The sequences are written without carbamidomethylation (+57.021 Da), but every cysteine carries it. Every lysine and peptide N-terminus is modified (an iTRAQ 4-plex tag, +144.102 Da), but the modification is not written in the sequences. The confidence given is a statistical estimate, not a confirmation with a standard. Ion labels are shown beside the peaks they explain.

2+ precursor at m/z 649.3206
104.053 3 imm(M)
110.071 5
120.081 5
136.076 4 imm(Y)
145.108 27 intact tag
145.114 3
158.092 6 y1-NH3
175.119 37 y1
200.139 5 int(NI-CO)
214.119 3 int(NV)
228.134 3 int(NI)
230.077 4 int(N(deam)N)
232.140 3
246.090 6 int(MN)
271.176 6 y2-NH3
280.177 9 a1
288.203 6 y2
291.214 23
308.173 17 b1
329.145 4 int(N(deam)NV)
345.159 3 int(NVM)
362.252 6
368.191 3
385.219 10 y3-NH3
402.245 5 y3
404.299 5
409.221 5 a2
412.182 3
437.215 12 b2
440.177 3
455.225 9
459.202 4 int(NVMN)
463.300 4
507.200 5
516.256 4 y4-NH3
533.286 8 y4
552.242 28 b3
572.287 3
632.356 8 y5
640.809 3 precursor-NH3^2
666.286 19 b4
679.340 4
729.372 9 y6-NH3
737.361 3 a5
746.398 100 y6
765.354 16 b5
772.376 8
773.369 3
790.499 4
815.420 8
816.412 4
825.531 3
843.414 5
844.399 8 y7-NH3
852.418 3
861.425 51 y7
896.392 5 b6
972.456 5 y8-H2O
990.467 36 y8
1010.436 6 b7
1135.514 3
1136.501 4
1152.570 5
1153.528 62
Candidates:
#1 YEN(deam)NVMNIR 99%
Monoisotopic mass: 1296.6254 Da
Share of listed intensity explained: 72%
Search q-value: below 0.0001

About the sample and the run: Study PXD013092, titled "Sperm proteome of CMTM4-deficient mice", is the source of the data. organism=Mus musculus. Experimental condition: material: sperm; itraq mix: Cmtm4 knockout and wild type. Enzyme: trypsin. The spectra were recorded on Q Exactive.